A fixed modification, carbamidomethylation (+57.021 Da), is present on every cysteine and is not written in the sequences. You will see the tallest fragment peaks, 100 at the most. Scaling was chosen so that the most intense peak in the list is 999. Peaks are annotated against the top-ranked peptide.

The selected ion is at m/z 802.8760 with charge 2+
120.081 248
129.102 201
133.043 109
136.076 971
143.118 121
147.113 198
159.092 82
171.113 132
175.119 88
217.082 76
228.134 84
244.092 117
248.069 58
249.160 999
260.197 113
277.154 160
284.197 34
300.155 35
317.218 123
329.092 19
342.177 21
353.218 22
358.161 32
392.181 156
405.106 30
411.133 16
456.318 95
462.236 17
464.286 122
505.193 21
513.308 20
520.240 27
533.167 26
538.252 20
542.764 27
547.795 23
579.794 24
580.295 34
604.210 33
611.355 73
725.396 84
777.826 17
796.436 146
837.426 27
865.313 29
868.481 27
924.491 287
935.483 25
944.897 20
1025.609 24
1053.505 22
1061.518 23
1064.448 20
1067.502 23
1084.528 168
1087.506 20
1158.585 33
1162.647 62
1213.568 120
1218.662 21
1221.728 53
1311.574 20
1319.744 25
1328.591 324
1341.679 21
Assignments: 120.081 (F immonium), 129.102 (y1-H2O), 133.043 (C(cam) immonium), 136.076 (Y immonium), 143.118 (int(GI-CO)), 147.113 (y1), 171.113 (int(GI)), 249.160 (a2), 260.197 (y2), 277.154 (b2), 317.218 (y3), 358.161 (int(IDE)), 392.181 (b3), 405.106 (int(DEC)), 464.286 (y4), 542.764 (y10++), 611.355 (y5), 725.396 (y6), 796.436 (y7), 924.491 (y9), 1067.502 (y10-NH3), 1084.528 (y10), 1213.568 (y11), 1311.574 (y12-NH3), 1328.591 (y12)
Peptide matches:
#1 YIDECGAANFFGIK	99%
Modifications: only the fixed ones
Formula: C73H105N17O22S
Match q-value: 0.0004

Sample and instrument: The protease used was trypsin. Mass spectrometer: Q Exactive HF.